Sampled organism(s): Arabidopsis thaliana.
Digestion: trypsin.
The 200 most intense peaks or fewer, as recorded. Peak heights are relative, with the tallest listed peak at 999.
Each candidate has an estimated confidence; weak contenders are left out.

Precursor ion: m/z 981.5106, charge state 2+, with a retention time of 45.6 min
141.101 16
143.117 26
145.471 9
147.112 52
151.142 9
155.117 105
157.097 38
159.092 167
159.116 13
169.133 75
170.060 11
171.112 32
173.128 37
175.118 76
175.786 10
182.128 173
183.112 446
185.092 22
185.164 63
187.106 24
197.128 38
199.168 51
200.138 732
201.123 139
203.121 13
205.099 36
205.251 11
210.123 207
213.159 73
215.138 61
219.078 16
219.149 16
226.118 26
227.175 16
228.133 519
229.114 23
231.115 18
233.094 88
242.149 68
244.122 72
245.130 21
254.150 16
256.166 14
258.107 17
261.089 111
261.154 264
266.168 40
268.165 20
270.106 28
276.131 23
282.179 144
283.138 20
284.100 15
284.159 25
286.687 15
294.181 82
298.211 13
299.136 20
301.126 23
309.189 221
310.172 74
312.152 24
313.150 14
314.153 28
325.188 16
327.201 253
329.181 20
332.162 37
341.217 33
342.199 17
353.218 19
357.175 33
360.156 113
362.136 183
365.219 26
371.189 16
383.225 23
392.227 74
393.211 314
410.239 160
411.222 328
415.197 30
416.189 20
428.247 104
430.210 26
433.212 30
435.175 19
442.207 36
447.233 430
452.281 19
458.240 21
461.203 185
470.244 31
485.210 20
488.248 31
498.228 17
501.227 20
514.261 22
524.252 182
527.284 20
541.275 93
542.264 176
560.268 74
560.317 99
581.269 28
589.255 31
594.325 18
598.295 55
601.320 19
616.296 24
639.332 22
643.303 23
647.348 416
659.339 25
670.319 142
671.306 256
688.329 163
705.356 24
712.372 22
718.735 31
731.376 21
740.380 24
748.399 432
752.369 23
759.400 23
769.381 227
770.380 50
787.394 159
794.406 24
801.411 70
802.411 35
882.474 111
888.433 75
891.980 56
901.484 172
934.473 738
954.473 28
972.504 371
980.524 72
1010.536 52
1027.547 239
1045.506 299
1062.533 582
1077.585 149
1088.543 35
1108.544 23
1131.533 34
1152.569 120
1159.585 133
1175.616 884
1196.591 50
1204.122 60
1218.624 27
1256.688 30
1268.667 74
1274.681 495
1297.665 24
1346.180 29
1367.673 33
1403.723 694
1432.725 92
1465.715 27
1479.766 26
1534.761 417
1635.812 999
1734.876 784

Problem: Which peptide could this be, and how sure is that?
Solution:
- QVVTMEVIQWTSLWNK 99%

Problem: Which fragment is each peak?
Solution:
147.112,y1
159.092,W immonium
173.128,int(VT-CO)
183.112,int(VT-H2O)
185.164,int(VI-CO)
200.138,a2
201.123,int(VT)
205.099,int(TM-CO)
210.123,b2-H2O
213.159,int(VI)
228.133,b2
233.094,int(TM)
242.149,int(IQ)
261.089,int(ME)
261.154,y2
301.126,int(WN)
309.189,b3-H2O
310.172,b3-NH3
314.153,int(VTM-H2O)
327.201,b3
332.162,int(VTM)
341.217,int(VIQ)
342.199,int(EVI)
360.156,int(MEV)
362.136,int(TME)
410.239,b4-H2O
411.222,b4-NH3
416.189,int(QWT)
428.247,b4
430.210,y3-NH3
447.233,y3
461.203,int(VTME)
488.248,int(WTSL)
541.275,b5-H2O
542.264,b5-NH3
560.317,y4
647.348,y5
670.319,b6-H2O
671.306,b6-NH3
688.329,b6
748.399,y6
759.400,a7
769.381,b7-H2O
770.380,b7-H2O M+1
787.394,b7
882.474,b8-H2O
934.473,y7
972.504,parent-H2O²⁺
1010.536,b9-H2O
1045.506,y8-NH3
1062.533,y8
1175.616,y9
1274.681,y10
1297.665,b11-H2O
1403.723,y11
1534.761,y12
1635.812,y13
1734.876,y14

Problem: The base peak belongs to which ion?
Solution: At m/z 1635.812 the ion is y13, which denotes the last 13 residues (TMEVIQWTSLWNK), charge 1+.